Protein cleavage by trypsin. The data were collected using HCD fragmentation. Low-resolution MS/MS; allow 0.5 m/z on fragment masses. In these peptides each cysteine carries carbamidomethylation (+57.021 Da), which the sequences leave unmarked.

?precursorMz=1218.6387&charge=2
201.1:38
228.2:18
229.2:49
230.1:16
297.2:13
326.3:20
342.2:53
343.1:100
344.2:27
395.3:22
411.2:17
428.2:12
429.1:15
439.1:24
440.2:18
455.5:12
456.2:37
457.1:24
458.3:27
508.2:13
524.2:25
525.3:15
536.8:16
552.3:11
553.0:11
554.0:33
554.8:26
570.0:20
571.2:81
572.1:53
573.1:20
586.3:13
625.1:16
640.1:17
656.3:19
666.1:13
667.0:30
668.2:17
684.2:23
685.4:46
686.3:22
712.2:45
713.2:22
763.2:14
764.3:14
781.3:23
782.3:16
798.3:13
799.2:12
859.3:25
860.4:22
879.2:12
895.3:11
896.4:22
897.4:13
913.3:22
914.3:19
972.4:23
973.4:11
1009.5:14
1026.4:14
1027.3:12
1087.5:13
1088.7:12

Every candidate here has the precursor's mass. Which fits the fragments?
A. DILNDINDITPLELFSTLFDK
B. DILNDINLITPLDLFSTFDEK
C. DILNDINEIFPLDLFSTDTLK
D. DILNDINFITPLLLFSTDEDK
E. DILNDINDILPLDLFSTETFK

Answer: E, DILNDINDILPLDLFSTETFK. For the b and y ions, the match counts are 8 for A, 8 for B, 7 for C, 6 for D and 15 for E.

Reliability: secure
Ion assignments: y(3) +TFK at 395.3, y(4) +E at 524.2, y(5) +T at 625.1, y(6) +S at 712.2, y(7) +F at 859.3, y(8) +L at 972.4, y(9) +D at 1087.5, b(2) +DI at 229.2, b(3) +L at 342.2, b(4) +N at 456.2, b(5) +D at 571.2, b(6) +I at 684.2, b(7) +N at 798.3, b(8) +D at 913.3, b(9) +I at 1026.4, b(4)-NH3 at 439.1, b(5)-NH3 at 554.0, b(7)-NH3 at 781.3, b(8)-H2O at 895.3, b(8)-NH3 at 896.4, b(9)-NH3 at 1009.5, a(2) at 201.1, a(4) at 428.2, a(6) at 656.3, y(6) M+1 at 713.2, b(8)-NH3 M+1 at 897.4, y(8) M+1 at 973.4